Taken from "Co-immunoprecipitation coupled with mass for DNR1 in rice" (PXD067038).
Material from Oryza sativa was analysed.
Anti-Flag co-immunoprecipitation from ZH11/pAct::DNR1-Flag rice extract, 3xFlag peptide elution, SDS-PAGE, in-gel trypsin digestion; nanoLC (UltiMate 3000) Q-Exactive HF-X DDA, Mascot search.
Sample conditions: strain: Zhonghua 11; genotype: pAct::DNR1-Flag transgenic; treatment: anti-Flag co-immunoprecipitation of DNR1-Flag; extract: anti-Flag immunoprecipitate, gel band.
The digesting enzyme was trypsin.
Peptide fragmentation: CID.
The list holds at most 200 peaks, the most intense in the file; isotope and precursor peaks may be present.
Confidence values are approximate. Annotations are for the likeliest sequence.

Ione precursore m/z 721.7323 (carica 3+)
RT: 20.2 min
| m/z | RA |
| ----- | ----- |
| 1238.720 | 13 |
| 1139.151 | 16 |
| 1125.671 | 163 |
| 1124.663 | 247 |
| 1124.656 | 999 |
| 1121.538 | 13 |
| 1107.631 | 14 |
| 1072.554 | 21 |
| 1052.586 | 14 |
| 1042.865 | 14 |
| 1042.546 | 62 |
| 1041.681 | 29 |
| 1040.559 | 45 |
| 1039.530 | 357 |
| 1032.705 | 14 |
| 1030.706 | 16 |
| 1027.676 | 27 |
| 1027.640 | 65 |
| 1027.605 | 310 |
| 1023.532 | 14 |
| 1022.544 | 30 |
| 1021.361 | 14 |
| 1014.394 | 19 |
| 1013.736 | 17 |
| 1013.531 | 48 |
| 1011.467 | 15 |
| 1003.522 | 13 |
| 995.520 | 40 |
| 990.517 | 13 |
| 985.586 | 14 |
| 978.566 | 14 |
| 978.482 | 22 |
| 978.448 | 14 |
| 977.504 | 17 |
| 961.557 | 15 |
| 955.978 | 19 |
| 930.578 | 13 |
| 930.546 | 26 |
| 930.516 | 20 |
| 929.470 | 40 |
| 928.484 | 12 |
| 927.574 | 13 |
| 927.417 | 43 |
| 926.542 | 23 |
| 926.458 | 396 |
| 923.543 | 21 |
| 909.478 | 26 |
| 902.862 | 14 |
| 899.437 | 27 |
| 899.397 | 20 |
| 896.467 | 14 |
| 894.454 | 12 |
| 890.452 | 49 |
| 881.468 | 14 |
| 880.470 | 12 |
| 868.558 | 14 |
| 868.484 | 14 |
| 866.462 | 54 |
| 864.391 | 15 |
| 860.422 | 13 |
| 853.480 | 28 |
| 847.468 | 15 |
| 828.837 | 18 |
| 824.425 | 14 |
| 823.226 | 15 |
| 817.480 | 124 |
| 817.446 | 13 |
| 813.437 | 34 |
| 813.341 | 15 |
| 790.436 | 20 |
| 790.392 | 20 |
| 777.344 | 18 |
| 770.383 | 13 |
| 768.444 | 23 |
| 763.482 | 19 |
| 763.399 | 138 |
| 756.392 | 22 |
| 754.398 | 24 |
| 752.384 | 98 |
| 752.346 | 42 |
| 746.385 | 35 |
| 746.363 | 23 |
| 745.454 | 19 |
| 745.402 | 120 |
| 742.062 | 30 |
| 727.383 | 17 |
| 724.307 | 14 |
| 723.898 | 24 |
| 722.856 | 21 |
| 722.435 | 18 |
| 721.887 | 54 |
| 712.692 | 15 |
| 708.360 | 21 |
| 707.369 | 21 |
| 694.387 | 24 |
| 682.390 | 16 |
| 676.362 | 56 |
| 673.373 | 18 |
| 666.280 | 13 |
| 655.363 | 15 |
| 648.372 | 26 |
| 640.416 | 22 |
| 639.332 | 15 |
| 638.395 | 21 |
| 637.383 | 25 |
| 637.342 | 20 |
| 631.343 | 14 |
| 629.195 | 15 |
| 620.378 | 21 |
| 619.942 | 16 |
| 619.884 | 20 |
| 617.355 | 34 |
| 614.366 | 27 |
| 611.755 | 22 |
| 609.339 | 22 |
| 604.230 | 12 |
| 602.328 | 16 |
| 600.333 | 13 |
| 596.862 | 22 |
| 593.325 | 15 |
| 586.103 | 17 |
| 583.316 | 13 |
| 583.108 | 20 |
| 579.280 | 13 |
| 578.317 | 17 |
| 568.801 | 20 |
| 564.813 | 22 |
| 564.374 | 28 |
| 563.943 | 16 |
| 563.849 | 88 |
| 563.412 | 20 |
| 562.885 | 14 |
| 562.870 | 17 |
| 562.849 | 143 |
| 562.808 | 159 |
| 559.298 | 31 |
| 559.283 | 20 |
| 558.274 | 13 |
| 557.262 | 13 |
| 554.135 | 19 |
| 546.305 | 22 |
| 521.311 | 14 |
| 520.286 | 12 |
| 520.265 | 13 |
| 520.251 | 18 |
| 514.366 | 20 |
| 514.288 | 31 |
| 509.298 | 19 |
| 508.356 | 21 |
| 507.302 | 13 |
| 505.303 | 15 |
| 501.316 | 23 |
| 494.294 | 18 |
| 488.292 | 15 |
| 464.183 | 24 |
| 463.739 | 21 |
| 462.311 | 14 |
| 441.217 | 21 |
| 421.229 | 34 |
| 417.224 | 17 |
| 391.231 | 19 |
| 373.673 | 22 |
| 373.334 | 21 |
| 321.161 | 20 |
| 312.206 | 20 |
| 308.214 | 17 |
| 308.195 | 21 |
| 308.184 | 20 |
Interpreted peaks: 617.355: y5, 817.480: y7, 930.546: y8, 1027.605: y9, 1124.656: y10, 676.362: b5, 763.399: b6, 926.458: b7, 463.739: b7(2+), 1039.530: b8, 520.286: b8(2+), 568.801: b9(2+), 600.333: y5-NH3, 505.303: y9-H2O(2+), 1107.631: y10-NH3, 745.402: b6-H2O, 746.363: b6-NH3, 648.372: a5, 308.195: int. LPP
Proposed sequence: K(cam)FETLSYLPPLTVEDLLK (15%); else KFE(cam)TLSYLPPLTVEDLLK (10%); else (cam)-KFETLSYLPPLTVEDLLK (10%)
The fragments leave the site open.
Precursor neutral mass: 2162.175 Da